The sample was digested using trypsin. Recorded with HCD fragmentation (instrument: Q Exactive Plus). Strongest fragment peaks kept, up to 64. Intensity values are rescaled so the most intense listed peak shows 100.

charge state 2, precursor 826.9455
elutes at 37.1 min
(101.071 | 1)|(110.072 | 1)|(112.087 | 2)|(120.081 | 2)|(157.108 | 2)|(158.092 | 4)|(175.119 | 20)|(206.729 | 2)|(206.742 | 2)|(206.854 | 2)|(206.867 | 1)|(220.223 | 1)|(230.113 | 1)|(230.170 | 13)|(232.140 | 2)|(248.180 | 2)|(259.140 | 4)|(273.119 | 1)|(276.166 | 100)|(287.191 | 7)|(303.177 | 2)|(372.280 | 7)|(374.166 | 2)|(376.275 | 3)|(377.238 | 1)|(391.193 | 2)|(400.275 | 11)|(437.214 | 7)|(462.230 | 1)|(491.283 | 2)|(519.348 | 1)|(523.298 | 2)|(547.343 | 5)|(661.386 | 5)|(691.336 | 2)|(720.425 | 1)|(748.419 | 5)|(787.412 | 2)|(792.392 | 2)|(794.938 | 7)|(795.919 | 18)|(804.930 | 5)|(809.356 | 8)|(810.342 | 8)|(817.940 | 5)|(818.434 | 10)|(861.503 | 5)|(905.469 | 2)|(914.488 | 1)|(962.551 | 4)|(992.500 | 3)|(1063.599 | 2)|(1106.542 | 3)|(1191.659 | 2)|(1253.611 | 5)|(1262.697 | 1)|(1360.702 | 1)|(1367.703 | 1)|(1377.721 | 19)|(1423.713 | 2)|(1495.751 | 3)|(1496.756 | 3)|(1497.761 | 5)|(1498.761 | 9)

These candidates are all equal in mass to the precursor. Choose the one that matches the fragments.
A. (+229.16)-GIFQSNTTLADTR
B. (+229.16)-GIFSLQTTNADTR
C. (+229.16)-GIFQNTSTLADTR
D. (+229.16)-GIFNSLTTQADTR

Answer: D

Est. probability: 99%
Annotation: 101.07 [immonium Q], 112.09 [immonium R-NH3], 120.08 [immonium F], 157.11 [y1-H2O], 158.09 [y1-NH3], 175.12 [y1], 230.11 [internal TQ], 230.17 [whole tag], 259.14 [y2-NH3], 276.17 [y2], 287.19 [b1], 372.28 [a2], 374.17 [y3-NH3], 391.19 [y3], 400.28 [b2], 462.23 [y4], 519.35 [a3], 547.34 [b3], 661.39 [b4], 691.34 [y6], 720.43 [a5], 748.42 [b5], 817.94 [precursor-H2O 2+], 818.43 [precursor-NH3 2+], 861.50 [b6], 905.47 [y8], 962.55 [b7], 992.50 [y9], 1063.60 [b8], 1106.54 [y10], 1191.66 [b9], 1253.61 [y11], 1262.70 [b10], 1360.70 [b11-NH3], 1377.72 [b11]